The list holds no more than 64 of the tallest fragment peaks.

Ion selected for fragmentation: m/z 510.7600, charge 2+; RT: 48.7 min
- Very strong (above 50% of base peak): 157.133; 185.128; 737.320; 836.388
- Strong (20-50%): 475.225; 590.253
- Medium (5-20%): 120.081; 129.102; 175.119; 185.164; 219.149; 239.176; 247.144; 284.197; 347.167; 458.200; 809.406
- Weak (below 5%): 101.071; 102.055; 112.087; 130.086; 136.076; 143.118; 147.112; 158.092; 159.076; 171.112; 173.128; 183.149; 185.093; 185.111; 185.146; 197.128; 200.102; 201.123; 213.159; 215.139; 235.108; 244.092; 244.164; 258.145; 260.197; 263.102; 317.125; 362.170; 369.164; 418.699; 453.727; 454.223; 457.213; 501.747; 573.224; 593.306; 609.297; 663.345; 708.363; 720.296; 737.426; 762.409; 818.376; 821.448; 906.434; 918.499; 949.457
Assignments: 175.119 [y1] | 347.167 [y3] | 475.225 [y4] | 590.253 [y5] | 737.320 [y6] | 369.164 [y6²⁺] | 836.388 [y7] | 418.699 [y7²⁺] | 185.128 [b2] | 284.197 [b3] | 158.092 [y1-NH3] | 457.213 [y4-H2O] | 458.200 [y4-NH3] | 573.224 [y5-NH3] | 720.296 [y6-NH3] | 818.376 [y7-H2O] | 157.133 [a2] | 185.164 [internal-LV-CO] | 213.159 [internal-LV] | 219.149 [internal-VF-CO] | 235.108 [internal-FD-CO] | 244.092 [internal-DQ] | 247.144 [internal-VF] | 263.102 [internal-FD] | 362.170 [internal-VFD] | 101.071 [imm. Q] | 112.087 [imm. R-NH3] | 120.081 [imm. F]
Candidate: ALVFDQGDR, probability 0.99
Modifications: none
Molecular formula: C44H69N13O15
Share of listed intensity explained: 84%
Backbone bonds with an ion: 6 of 8
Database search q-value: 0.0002
Precursor neutral mass: 1019.505 Da
Residues the ladder does not order: A1-L2, G7-D8

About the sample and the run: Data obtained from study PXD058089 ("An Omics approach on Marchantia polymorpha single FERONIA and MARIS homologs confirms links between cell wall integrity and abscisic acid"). Organism: Marchantia polymorpha. Sample details: run type: fraction series; material: thallus with rhizoids; pooled conditions: Tak-1, Tak-2, Mpfer-1, Mpmri-1; extract: strong cation exchange fractionation; fraction: SCX fraction 6. Proteins were digested with trypsin. Data were collected with HCD fragmentation on Q Exactive Plus.